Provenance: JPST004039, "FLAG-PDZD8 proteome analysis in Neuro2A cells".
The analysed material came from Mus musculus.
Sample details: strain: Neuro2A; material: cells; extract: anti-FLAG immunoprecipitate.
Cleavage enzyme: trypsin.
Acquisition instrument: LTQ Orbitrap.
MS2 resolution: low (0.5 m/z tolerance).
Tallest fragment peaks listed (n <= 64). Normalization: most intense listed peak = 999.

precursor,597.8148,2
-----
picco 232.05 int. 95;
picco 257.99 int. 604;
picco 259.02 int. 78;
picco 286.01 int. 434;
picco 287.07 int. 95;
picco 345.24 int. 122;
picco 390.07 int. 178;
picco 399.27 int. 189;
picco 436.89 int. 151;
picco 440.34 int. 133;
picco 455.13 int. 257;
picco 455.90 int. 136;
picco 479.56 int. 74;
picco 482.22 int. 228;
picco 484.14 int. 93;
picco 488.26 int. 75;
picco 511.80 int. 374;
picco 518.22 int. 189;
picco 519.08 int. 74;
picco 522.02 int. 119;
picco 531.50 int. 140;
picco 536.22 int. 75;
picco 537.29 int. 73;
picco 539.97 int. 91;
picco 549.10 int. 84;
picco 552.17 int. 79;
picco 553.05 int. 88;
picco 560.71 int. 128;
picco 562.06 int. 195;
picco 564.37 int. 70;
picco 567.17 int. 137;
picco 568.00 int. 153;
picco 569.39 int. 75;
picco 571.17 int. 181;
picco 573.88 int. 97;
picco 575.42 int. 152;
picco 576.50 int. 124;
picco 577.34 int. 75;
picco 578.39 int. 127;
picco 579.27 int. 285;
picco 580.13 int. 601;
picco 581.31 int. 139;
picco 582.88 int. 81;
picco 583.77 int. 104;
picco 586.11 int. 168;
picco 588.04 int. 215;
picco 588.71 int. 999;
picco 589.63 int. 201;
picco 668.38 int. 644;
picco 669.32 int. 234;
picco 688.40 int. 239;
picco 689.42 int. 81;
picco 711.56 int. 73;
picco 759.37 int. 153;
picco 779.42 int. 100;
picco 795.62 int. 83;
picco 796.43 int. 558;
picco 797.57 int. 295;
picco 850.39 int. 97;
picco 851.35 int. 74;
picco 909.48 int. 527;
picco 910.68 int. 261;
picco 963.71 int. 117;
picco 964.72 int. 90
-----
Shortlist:
1) D(cam)IIQGEHLGR (about even)
2) (cam)-DIIQGEHLGR (less likely)
Too few site-determining ions to place the modification firmly.
Precursor neutral mass: 1193.615 Da
Assigned peaks, taking the likeliest candidate: 232.05 y2 | 286.01 b2 | 345.24 y3 | 399.27 b3 | 482.22 y4 | 511.80 y9++ | 588.71 p-H2O++ | 668.38 y6 | 669.32 y6 iso1 | 779.42 y7-NH3 | 796.43 y7 | 797.57 y7 iso1 | 850.39 b7 | 909.48 y8 | 910.68 y8 iso1